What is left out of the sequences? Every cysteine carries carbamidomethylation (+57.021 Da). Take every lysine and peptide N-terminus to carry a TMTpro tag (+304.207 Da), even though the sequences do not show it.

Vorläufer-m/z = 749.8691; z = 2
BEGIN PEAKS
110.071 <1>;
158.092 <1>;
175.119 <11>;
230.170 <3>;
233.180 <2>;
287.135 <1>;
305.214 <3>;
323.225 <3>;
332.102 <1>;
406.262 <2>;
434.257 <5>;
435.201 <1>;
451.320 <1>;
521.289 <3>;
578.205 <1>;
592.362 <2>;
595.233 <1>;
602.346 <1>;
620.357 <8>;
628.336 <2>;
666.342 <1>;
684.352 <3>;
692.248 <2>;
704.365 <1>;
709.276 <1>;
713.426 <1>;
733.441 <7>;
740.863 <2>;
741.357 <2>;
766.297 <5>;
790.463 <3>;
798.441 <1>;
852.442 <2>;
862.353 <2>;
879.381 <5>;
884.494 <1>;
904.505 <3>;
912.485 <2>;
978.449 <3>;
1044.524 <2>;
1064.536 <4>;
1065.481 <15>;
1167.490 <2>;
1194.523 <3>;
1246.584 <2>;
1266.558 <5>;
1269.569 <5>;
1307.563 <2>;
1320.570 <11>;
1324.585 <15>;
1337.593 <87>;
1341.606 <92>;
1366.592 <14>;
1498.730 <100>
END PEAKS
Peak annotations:
m/z 1498.730: parent
m/z 1065.481: y9
m/z 175.119: y1
m/z 620.357: b3
m/z 733.441: b4
m/z 766.297: y6
m/z 434.257: b1
m/z 879.381: y7
m/z 1064.536: b7
m/z 521.289: b2
m/z 904.505: b6
m/z 790.463: b5
m/z 305.214: tag ion
m/z 978.449: y8
m/z 741.357: parent-NH3++
m/z 692.248: y5-NH3
m/z 592.362: a3
m/z 740.863: parent-H2O++
m/z 862.353: y7-NH3
m/z 406.262: a1
m/z 595.233: y4
m/z 578.205: y4-NH3
m/z 287.135: y2-NH3
m/z 158.092: y1-NH3
m/z 435.201: y3
m/z 709.276: y5
m/z 602.346: b3-H2O
Plausible peptides:
1. ESVIGNCMER: 99%
PTMs: only the fixed ones | Precursor error: -0.3 ppm | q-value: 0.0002 | Observed mass: 1497.724 Da | Order not fixed by the main ion series: M8-E9

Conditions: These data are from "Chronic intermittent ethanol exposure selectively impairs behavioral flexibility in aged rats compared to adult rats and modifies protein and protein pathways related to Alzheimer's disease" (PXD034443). Sample source (organism): Rattus norvegicus. Conditions of this sample: material: hippocampus; time: aged (70 weeks old at start); tmt mix: ethanol gavage and water gavage rats; fraction: 16. The digestion used trypsin. The experiment used Q Exactive HF as its mass spectrometer.